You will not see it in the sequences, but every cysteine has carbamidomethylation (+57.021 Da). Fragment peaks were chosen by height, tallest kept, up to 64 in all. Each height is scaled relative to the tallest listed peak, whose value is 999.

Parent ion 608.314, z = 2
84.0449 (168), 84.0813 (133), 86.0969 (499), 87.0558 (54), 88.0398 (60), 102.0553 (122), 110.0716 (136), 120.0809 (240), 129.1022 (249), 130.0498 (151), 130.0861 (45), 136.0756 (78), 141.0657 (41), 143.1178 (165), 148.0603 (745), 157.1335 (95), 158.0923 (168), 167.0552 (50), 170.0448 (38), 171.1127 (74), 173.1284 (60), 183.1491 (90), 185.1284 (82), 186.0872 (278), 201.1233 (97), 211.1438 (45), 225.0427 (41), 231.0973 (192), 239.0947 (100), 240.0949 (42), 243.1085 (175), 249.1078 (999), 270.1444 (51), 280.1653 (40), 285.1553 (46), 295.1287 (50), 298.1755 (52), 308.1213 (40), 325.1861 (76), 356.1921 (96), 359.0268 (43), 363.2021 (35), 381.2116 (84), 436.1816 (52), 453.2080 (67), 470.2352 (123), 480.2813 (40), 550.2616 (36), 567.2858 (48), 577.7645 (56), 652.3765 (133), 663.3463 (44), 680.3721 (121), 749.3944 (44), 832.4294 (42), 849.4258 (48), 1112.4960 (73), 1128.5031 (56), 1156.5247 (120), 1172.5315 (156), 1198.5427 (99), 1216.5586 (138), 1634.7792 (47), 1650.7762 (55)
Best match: NAGLNPISTVTE (prob. 0.99)
Modifications: none
Formula: C51H86N14O20
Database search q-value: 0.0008
Protein: T-complex protein 1 subunit delta (CCT4, P50991)
Precursor neutral mass: 1214.613 Da
Residues the ladder does not order: N1-A2, S8-V10
Peaks accounted for:
84.0449 immonium E-H2O
86.0969 immonium L/I
87.0558 a1
102.0553 immonium E
130.0498 y1-H2O
143.1178 int GL-CO
148.0603 y1
158.0923 a2
171.1127 int GL
173.1284 int IS-CO
183.1491 int PI-CO
186.0872 b2
201.1233 int IS
211.1438 int PI
231.0973 y2-H2O
243.1085 b3
249.1078 y2
280.1653 int PIS-H2O
285.1553 int GLN
298.1755 int PIS
325.1861 int LNP
356.1921 b4
453.2080 b5-NH3
470.2352 b5
550.2616 b6-NH3
567.2858 b6
652.3765 a7
663.3463 b7-NH3
680.3721 b7
749.3944 b8-H2O

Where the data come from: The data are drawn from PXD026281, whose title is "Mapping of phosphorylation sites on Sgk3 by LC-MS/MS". Sample: Homo sapiens. Experimental condition: strain: HEK 293T cells (expression host); material: purified recombinant Sgk3 protein; extract: GluC digest. Enzyme used for proteolysis: Glu-C. Tandem mass spectra were obtained on Q Exactive. Fragment peaks have been charge-reduced to 1+ wherever their charge could be determined.